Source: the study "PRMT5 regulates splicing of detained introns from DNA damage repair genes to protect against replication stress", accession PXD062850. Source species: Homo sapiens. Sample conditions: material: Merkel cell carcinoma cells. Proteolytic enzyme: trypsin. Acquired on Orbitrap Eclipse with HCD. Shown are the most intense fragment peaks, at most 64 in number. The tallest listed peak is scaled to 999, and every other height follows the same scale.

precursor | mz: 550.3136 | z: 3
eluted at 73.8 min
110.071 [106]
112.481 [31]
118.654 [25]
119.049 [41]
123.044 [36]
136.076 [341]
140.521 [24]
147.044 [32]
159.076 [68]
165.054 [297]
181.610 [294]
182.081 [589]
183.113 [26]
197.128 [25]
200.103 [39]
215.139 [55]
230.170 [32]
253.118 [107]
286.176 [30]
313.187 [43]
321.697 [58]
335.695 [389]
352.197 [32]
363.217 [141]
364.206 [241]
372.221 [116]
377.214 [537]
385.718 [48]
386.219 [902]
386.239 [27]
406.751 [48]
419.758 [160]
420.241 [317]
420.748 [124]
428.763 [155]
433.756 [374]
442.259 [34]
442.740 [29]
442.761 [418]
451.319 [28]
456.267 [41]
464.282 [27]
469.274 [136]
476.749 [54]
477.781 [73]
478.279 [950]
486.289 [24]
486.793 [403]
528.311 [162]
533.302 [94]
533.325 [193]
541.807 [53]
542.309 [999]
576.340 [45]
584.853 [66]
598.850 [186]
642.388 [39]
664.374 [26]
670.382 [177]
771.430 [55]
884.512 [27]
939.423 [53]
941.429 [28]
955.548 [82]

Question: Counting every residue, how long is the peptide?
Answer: 12 residues.

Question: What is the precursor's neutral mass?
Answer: A neutral mass of 1647.919 Da follows from (m/z − 1.00728) × 3.

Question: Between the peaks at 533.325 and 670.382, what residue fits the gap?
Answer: The distance between the peaks is 137.057, which fits the residue mass of histidine (H), 137.059.

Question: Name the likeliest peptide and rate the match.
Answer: {"[TMTpro]-DIHTLAQLISAY": "99%"}

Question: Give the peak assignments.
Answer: 110.071 imm. H | 136.076 imm. Y | 159.076 SA internal | 182.081 y1 | 197.128 TL-H2O internal | 200.103 AQ internal | 215.139 TL internal | 253.118 y2 | 286.176 TLA internal | 313.187 LAQ internal | 335.695 b3++ | 352.197 IHT internal | 377.214 b4-H2O++ | 386.219 b4++ | 420.241 b1 | 433.756 b5-H2O++ | 442.761 b5++ | 469.274 b6-H2O++ | 478.279 b6++ | 533.302 b7-H2O++ | 533.325 b2 | 542.309 b7++ | 598.850 b8++ | 642.388 a3 | 670.382 b3 | 771.430 b4 | 884.512 b5 | 955.548 b6

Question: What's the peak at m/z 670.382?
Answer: m/z 670.382 corresponds to b3, i.e. the first 3 residues (DIH), charge 1+.

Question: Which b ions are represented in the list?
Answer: b1, b2, b3, b4, b5, b6, b7 and b8.